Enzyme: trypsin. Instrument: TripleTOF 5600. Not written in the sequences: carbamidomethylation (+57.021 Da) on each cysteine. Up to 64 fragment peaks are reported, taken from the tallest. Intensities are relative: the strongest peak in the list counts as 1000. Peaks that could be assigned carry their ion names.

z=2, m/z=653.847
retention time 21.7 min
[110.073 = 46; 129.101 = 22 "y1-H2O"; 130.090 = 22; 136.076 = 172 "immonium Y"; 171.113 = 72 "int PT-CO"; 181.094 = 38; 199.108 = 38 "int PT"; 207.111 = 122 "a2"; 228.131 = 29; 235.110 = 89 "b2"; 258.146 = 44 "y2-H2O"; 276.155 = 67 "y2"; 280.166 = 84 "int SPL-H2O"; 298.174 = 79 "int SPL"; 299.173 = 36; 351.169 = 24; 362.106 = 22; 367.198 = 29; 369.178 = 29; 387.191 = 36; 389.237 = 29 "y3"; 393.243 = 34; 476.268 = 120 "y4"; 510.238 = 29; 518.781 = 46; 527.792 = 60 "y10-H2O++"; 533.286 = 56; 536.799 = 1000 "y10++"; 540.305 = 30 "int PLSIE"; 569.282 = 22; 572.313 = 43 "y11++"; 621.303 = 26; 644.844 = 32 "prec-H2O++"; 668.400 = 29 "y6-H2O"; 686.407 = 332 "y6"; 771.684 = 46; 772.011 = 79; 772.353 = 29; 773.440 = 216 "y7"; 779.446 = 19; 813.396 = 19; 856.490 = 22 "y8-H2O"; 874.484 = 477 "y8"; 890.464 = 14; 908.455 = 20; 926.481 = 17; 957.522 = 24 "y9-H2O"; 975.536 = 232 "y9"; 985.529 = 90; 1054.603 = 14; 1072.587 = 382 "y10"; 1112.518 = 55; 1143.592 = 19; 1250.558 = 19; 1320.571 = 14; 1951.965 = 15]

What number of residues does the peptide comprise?
12 residues long.

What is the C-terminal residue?
K = lysine.

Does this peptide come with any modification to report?
None to report.

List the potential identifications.
YAPTTSPLSIEK - high

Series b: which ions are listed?
b2.

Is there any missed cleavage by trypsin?
Zero missed sites.